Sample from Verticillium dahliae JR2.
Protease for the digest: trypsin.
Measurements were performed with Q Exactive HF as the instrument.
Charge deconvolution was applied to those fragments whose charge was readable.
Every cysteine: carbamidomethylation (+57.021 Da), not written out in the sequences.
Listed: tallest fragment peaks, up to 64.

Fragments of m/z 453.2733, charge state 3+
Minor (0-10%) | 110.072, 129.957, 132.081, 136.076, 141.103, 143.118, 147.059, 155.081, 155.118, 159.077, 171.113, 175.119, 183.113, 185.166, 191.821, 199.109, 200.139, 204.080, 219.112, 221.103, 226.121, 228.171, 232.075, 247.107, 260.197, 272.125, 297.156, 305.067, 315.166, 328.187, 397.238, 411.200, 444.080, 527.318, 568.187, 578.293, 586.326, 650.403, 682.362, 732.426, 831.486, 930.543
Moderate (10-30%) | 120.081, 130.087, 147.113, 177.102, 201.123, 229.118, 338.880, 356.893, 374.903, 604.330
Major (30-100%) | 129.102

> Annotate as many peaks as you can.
{"y(1)": 147.11, "y(2)": 260.20, "y(6)": 604.33, "y(7)": 732.43, "y(8)": 831.49, "b(2)": 200.14, "b(3)": 315.17, "b(5)": 527.32, "y(1)-H2O": 129.10, "y(1)-NH3": 130.09, "y(4)-NH3(2+)": 201.12, "b(2)-NH3": 183.11, "b(3)-H2O": 297.16, "internal DLV": 328.19}

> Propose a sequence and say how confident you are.
AKDLVVKGEGTLK - confident

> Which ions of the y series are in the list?
y1, y2, y6, y7 and y8.

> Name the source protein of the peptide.
Isocitrate dehydrogenase [NADP] (BJF96_g7104, A0A2J8E5U6), residues 199 to 211.

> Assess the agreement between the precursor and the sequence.
Error in ppm: +0.3 (calculated m/z 453.2732).